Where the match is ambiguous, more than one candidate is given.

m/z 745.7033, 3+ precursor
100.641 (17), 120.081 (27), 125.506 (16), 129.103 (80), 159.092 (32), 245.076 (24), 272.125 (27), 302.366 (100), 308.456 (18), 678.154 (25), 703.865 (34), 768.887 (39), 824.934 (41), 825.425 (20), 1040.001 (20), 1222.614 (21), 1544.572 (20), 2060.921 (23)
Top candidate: GVDEWLEAINELREEFSAK
Estimated confidence: high
Chemical formula: C99H151N25O34
Precursor mass error: +1.1 ppm
Explained intensity: 52%
From protein: Small ribosomal subunit protein uS7m (RSM7, P47150)
Protein positions: 42-60
Order not shown by the fragments: G1-V2, E4-W5, L6-E7, A8-I9, N10-K19
Interpreted peaks: 129.103 a2, 824.934 y14++, 703.865 y12++, 159.092 imm. W, 120.081 imm. F, 272.125 b3, 245.076 int. DE, 1222.614 y10, 1040.001 y17++

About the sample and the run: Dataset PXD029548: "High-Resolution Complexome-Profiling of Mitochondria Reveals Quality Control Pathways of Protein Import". The sample is from Saccharomyces cerevisiae. Conditions of this sample: material: isolated mitochondria; extract: digitonin-solubilised protein complexes, blue native gel slice; fraction: gel slice 113. Proteins were subjected to digestion with trypsin. Measured on Orbitrap Exploris 480.